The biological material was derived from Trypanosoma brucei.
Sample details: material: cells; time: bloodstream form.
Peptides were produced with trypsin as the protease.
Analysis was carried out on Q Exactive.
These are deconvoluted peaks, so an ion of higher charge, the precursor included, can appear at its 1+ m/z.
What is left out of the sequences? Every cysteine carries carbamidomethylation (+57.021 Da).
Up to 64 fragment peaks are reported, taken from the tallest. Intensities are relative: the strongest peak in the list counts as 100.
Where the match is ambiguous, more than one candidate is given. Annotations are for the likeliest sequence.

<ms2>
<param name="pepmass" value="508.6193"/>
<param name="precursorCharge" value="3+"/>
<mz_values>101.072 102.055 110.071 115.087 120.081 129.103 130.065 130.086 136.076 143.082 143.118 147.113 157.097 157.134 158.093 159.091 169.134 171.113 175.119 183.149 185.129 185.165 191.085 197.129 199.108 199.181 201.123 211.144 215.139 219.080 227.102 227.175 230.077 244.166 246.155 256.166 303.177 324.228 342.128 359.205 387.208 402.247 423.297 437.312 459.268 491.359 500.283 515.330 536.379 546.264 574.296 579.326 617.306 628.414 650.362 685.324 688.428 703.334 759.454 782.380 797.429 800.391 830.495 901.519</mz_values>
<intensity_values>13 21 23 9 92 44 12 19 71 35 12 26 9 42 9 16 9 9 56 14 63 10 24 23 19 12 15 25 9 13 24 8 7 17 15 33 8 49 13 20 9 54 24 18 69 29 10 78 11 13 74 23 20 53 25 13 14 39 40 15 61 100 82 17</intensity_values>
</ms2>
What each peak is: y7 at 800.391, y5 at 574.296, y4 at 459.268, y1 at 175.119, y3 at 402.247, PLL internal at 324.228, y6 at 703.334, b4 at 423.297, b2 at 197.129, imm(E) at 102.055, PLLI internal at 437.312, y7-H2O at 782.380, y6-H2O at 685.324, imm(Q) at 101.072, PED internal at 342.128, b5 at 536.379, y1-NH3 at 158.093, a2 at 169.134, y2 at 303.177
Top hit: VPLLISTPEDGVQR
Confidence: high, 99%
Precursor error: +0.4 ppm; Intensity explained: 34%; Bonds covered: 10 of 13; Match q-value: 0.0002; Neutral mass: 1522.836 Da; Order not fixed by the main ion series: V1-P2, S6-T7